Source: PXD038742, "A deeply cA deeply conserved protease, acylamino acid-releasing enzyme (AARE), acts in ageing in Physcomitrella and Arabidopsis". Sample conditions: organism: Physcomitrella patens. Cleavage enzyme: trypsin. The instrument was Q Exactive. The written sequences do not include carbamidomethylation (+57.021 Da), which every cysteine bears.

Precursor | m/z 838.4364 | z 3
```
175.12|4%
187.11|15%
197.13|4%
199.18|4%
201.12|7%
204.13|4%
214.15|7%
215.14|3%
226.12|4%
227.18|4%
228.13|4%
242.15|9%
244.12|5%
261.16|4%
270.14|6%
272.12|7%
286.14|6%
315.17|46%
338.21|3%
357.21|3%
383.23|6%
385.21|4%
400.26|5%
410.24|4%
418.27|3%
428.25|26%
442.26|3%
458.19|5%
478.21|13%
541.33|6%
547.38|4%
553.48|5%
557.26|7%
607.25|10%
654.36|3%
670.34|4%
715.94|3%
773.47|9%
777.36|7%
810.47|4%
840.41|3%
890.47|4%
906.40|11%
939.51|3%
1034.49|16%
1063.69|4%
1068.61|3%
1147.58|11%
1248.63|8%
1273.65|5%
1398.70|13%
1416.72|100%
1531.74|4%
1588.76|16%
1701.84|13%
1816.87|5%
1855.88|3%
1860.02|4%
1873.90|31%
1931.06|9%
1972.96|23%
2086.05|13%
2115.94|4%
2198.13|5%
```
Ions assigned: 187.11 (b2), 197.13 (internal TL-H2O), 199.18 (internal II-CO), 214.15 (internal QI-CO), 215.14 (internal TL), 227.18 (internal II), 228.13 (internal VQ), 242.15 (internal QI), 261.16 (y2), 270.14 (internal PAT), 272.12 (internal VGD), 286.14 (internal GDL), 315.17 (b3), 383.23 (internal PATL), 385.21 (internal IVGD), 400.26 (a4), 410.24 (b4-H2O), 428.25 (b4), 478.21 (y4), 541.33 (b5), 607.25 (y5), 777.36 (y7), 906.40 (y8), 1034.49 (y9), 1147.58 (y10), 1248.63 (y11), 1398.70 (y13-H2O), 1416.72 (y13), 1531.74 (y14), 1588.76 (y15), 1701.84 (y16), 1816.87 (y17), 1855.88 (y18-H2O), 1873.90 (y18), 1972.96 (y19), 2086.05 (y20)
Candidates, best first: {"SVQIIVGDLGDPATLKEAVEGCNK": 0.99}
Formula: C107H181N29O38S | Error: +1.2 ppm | Explained intensity: 79% | From protein: NAD(P)-binding domain-containing protein (LOC112277312, A0A2K1IDM6) | Position in protein: 250-273 | Neutral mass: 2512.287 Da